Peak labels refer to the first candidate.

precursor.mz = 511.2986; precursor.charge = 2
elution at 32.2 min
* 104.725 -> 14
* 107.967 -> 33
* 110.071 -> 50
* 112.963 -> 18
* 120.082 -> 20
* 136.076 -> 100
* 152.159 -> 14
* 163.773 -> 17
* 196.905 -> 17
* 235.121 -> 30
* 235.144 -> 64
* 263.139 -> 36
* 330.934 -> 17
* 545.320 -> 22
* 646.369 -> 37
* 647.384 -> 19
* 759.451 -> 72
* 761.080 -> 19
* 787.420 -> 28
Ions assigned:
545.320	y4
646.369	y5
759.451	y6
263.139	b2
235.144	a2
110.071	imm H
136.076	imm Y
Ranking: {"YVITHLNR(+6.02)": 0.70}

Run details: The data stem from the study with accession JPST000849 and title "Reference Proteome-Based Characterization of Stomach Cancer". The sample was obtained from Homo sapiens. Sample details: strain: SNU-1; material: cells; health: stomach cancer; fraction: fraction 7. The protease used was trypsin. The instrument was Q Exactive, and the fragmentation method was HCD.